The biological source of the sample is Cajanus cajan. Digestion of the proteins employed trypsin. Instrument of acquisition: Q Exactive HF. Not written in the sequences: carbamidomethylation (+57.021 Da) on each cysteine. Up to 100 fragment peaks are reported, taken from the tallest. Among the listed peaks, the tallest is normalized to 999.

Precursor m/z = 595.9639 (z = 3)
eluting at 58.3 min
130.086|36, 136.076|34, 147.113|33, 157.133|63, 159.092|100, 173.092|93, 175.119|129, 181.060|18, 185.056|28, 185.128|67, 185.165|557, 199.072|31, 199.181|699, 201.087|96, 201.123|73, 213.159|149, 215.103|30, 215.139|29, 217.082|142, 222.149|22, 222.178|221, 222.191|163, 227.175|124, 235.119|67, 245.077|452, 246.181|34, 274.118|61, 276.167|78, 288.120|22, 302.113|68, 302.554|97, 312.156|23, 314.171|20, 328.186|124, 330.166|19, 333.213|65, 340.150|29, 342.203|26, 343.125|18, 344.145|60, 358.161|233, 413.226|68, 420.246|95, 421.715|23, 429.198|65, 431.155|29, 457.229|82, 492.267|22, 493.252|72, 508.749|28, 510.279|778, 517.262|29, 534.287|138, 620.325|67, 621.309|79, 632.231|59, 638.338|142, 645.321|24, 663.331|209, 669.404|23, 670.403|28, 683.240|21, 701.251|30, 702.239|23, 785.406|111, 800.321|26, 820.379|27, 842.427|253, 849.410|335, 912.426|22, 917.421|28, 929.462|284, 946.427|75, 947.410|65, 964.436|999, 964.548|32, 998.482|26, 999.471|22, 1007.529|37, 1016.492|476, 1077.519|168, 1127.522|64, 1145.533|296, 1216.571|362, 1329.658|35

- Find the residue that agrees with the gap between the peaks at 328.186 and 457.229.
  The gap equals 129.043 and corresponds to glutamate (E), which has a residue mass of 129.043.

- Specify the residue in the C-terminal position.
  Arginine, R.

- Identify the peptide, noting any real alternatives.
  LVDEIAESSGFQPHTR
Confidence: 99%

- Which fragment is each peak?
  510.279 y4
185.165 a2
1016.492 y9
245.077 int DE
1216.571 y11
1145.533 y10
929.462 y8
842.427 y7
358.161 int DEI
213.159 b2
638.338 y5
217.082 int ES
175.119 y1
328.186 b3
785.406 y6
201.087 int AE
173.092 int AE-CO
457.229 b4
621.309 y5-NH3
276.167 y2
493.252 y4-NH3
413.226 y3
620.325 y5-H2O
185.128 int IA
235.119 int PH
429.198 int DEIA
1127.522 y10-H2O
157.133 int IA-CO
344.145 int VDE
1329.658 y12
199.072 int ES-H2O
215.103 int VD
340.150 int DEI-H2O
508.749 y9 2+
998.482 y9-H2O
421.715 y7 2+
288.120 int AES
999.471 y9-NH3
492.267 y4-H2O
912.426 y8-NH3
314.171 int EIA
Another precursor seems to contribute: IIDWENSSVK (2+), giving y1 147.113, b2 227.175, y2 246.181, y3 333.213, b3 342.203, y4 420.246, y5 534.287, y6 663.331, y7 849.410, y8 964.436, y9 1077.519